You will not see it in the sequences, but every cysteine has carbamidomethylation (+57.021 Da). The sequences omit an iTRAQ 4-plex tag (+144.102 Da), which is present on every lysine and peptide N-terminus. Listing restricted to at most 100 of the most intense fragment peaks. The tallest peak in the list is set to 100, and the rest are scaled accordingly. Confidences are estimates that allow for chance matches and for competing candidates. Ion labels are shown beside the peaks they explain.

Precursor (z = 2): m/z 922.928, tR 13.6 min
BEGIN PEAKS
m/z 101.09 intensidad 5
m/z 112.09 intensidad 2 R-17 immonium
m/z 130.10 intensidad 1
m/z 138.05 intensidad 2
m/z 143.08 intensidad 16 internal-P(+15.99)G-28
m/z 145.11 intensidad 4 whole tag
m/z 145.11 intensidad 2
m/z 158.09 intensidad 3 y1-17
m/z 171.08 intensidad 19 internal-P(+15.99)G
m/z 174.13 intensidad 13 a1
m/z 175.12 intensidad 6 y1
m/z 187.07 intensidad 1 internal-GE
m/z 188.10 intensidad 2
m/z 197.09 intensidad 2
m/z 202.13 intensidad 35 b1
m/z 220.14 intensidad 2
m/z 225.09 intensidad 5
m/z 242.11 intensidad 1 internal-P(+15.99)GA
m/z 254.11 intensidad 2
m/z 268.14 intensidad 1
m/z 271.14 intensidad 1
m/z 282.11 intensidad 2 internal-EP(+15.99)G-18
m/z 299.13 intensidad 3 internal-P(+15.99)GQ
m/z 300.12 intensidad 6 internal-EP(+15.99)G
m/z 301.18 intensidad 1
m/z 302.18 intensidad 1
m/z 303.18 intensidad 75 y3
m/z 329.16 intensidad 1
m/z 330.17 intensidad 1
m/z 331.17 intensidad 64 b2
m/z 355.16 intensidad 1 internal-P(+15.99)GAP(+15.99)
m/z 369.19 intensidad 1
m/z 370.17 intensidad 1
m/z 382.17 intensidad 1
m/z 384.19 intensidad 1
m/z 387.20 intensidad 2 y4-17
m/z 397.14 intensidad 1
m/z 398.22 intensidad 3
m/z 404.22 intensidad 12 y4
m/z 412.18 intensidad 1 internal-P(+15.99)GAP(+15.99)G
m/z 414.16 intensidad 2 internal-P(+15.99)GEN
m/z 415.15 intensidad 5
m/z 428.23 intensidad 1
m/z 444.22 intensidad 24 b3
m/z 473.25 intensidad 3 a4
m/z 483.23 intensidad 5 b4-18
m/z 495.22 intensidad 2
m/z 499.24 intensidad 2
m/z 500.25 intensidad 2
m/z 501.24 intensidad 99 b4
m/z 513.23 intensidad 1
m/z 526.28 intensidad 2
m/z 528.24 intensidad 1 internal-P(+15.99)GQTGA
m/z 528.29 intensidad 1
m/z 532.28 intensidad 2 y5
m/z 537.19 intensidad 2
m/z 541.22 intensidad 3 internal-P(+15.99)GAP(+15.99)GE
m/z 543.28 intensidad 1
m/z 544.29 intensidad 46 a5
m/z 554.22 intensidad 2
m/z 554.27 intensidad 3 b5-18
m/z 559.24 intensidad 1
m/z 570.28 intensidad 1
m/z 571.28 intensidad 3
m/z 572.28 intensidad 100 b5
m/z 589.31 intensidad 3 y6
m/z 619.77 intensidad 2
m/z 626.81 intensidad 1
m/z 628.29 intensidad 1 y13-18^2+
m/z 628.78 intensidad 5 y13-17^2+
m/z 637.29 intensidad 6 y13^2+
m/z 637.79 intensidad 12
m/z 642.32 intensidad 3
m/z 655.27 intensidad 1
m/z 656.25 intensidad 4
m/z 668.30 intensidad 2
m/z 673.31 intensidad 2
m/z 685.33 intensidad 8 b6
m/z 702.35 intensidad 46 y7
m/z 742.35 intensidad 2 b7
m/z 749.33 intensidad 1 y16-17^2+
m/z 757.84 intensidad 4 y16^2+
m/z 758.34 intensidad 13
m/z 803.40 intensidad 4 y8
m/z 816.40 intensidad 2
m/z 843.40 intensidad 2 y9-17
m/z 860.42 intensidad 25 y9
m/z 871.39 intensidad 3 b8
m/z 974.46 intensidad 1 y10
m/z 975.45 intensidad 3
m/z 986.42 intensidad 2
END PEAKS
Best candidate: GEP(+15.99)GAP(+15.99)GENGTP(+15.99)GQTGAR (prob. 75%)
Measured neutral mass: 1843.841 Da

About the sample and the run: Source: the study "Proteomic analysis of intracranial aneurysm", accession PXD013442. The biological source of the sample is Homo sapiens. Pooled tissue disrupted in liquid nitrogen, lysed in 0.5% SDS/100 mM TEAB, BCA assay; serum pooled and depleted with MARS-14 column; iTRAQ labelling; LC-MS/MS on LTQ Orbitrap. Conditions of this sample: material: brain vessel tissue; groups in itraq mix: control and three intracranial aneurysm subgroups (pooled). The proteins were cleaved with trypsin. Acquired on LTQ Orbitrap with HCD.